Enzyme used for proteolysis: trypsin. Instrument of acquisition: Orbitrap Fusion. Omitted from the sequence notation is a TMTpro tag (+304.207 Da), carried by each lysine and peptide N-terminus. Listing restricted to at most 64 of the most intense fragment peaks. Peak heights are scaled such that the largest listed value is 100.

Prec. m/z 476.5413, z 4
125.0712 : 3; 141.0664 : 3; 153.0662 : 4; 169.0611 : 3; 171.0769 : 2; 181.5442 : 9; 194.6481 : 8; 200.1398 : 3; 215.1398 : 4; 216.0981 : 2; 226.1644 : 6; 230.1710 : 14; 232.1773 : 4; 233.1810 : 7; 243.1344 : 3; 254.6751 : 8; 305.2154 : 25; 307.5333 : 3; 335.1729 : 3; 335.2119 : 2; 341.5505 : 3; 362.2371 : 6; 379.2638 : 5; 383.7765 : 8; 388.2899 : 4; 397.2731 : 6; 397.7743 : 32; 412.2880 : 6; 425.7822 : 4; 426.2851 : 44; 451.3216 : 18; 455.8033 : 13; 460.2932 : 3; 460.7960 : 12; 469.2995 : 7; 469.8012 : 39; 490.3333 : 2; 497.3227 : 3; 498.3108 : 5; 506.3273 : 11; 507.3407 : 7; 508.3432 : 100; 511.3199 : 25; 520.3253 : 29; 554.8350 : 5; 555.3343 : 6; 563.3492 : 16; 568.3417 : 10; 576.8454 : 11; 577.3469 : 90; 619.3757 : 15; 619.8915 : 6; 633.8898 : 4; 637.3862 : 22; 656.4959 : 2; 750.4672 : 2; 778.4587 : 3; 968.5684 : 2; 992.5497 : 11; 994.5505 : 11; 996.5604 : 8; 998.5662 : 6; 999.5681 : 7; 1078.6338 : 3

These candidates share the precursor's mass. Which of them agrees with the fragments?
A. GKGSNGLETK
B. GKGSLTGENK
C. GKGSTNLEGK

Option C: GKGSTNLEGK.

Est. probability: 0.99
Labelled peaks:
int. LE-CO 215.1398
int. TN 216.0981
y1++ 226.1644
int. LE 243.1344
y2++ 254.6751
cleaved tag 305.2154
b1 362.2371
b2++ 397.7743
b3++ 426.2851
y1 451.3216
b4-H2O++ 460.7960
b4++ 469.8012
y2-H2O 490.3333
y2 508.3432
b5-H2O++ 511.3199
b5++ 520.3253
b6-H2O++ 568.3417
b6++ 577.3469
y3-H2O 619.3757
b7++ 633.8898
y3 637.3862
y4 750.4672